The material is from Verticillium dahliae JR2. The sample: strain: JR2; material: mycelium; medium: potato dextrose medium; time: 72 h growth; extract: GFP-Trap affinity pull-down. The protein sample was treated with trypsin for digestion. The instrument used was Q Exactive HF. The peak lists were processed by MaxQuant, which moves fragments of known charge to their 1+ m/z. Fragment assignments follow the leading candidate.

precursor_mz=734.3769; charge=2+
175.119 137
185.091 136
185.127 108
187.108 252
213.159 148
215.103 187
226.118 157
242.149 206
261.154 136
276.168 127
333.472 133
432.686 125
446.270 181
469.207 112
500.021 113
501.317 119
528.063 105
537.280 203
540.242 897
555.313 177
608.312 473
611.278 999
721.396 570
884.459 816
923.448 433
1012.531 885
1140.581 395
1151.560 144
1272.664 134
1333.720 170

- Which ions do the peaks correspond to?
  y1 = 175.119 | y2 = 276.168 | y4 = 537.280 | y5 = 608.312 | y6 = 721.396 | y7 = 884.459 | y8 = 1012.531 | y9 = 1140.581 | b2 = 215.103 | a2 = 187.108 | internal-IA = 185.127 | internal-VL = 213.159 | internal-LQ = 242.149

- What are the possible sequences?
  DVLQQYIAFNTR
Reliability: 90%

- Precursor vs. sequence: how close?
  The theoretical m/z is 734.3832, which gives an error of -8.5 ppm.

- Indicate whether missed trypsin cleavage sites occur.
  Missed sites: 0.